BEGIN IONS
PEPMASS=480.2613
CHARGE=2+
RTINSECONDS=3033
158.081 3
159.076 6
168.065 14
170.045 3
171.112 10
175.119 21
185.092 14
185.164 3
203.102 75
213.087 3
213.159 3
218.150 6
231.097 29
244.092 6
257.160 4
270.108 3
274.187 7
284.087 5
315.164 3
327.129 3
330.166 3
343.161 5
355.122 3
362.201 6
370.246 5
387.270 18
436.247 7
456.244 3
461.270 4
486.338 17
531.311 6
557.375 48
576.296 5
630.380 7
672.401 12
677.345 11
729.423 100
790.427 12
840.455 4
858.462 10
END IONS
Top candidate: TEGDAVLVR
Match probability: 99%
Calculated monoisotopic mass: 958.5084 Da; Bonds covered: 8 of 8; Source protein: Transcription elongation factor GreA (greA, Q9HV46); Taxon: Pseudomonas aeruginosa; Measured neutral mass: 958.508 Da; Order not fixed by the main ion series: none
Assignments:
y7+ 729.423
a2+ 203.102
y5+ 557.375
b2+ 231.097
y1+ 175.119
y3+ 387.270
y4+ 486.338
y6+ 672.401
y8+ 858.462
internal-AV 171.112
y2+ 274.187
internal-GDA 244.092
y3-NH3+ 370.246
internal-GDAV 343.161
y8-H2O+ 840.455
y2-NH3+ 257.160
b3-H2O+ 270.108
b2-H2O+ 213.087
internal-VL-CO 185.164
internal-VL 213.159

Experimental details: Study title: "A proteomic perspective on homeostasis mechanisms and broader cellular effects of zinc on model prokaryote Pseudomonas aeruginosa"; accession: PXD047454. Origin (species): Pseudomonas aeruginosa PAO1. Sample details: material: cells; medium: M9 minimal medium; time: 16 h (mid-log phase). Proteins were digested with trypsin. Data acquired on Q Exactive.